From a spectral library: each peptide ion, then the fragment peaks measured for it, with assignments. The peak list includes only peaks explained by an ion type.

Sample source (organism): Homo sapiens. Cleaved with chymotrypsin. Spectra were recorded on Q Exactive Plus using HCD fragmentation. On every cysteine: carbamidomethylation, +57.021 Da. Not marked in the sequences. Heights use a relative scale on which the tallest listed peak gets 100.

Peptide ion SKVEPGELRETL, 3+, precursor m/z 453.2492
102.055 62 imm. E
132.102 100 y1
216.134 39 b2
271.152 10 b5^2
284.125 22 internal EPG
297.192 18 b3-18
315.202 22 b3
426.233 16 b4-18
444.245 63 b4
448.743 9 y8-18^2
457.750 12 y8^2
500.281 15 y4-18
518.293 43 y4
563.294 12 b10^2
598.317 24 b6
613.822 12 b11^2
631.377 93 y5
727.360 14 b7
742.405 13 y6-18
760.418 40 y6
817.439 43 y7
ID confidence: 99%

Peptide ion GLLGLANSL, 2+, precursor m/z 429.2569
132.102 29 y1
143.118 100 a2
171.112 54 b2
174.087 3 internal NS-28
185.128 3 internal LA
186.087 10 internal AN
201.123 14 y2-18
202.082 11 internal NS
219.133 31 y2
242.149 9 internal GLA
255.109 4 internal ANS-18
273.118 6 internal ANS
284.196 19 b3
299.170 3 internal LAN
313.223 6 a4
315.165 12 y3-18
316.148 7 y3-17
333.175 4 y3
341.218 10 b4
355.233 7 internal LGLA
356.192 3 internal GLAN
386.202 11 y4-18
387.186 5 y4-17
556.307 10 y6-18
557.293 7 y6-17
669.387 3 y7-18
670.377 3 y7-17
ID confidence: 99%